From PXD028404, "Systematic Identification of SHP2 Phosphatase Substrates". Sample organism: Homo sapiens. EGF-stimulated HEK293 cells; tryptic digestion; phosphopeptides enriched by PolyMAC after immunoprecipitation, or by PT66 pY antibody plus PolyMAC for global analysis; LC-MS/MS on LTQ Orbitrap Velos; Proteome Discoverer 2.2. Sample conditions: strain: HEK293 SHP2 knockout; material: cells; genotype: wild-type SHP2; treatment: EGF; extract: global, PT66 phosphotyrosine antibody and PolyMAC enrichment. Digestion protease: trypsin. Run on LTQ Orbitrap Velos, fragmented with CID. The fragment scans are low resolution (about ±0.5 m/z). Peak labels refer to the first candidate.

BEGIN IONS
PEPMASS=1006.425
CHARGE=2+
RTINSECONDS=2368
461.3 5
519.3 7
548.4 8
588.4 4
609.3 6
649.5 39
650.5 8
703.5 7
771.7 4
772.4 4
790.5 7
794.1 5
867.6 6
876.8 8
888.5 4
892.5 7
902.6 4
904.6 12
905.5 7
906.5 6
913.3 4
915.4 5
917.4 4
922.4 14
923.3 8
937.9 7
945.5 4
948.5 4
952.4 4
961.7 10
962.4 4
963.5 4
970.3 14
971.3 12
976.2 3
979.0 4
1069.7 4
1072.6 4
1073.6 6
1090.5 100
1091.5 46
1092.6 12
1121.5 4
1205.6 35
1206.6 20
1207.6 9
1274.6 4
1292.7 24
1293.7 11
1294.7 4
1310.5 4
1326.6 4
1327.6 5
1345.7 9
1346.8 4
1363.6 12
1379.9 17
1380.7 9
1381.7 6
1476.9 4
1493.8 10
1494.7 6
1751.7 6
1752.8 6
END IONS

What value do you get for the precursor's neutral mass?
Evaluating 2 × (m/z − 1.00728) gives 2010.835 Da.

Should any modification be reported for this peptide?
Yes. To report: phosphorylation on Y11.

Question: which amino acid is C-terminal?
K = lysine.

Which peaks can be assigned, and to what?
461.3 → y5
548.4 → y6 +S
649.5 → y7 +T
892.5 → y8 +Y[Phospho]
1090.5 → y10 +PT
1205.6 → y11 +D
1292.7 → y12 +S
1493.8 → y14 +NS
876.8 → y16²⁺ +EE
519.3 → b4
922.4 → b8
1363.6 → b11 +PTY[Phospho]
1072.6 → y10-H2O
1073.6 → y10-NH3
1274.6 → y12-H2O
703.5 → b6-NH3
790.5 → b7-NH3
904.6 → b8-H2O
1345.7 → b11-H2O
650.5 → y7 iso1
923.3 → b8 iso1
1091.5 → y10 iso1
1206.6 → y11 iso1
1293.7 → y12 iso1
1346.8 → b11-H2O iso1
1494.7 → y14 iso1

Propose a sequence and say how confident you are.
FLEENSSDPTY[Phospho]TSSLGGK - confident

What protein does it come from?
Ephrin type-B receptor 4 (EPHB4, P54760), residues 764 to 781.

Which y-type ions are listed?
y5, y6, y7, y8, y10, y11, y12, y14 and y16.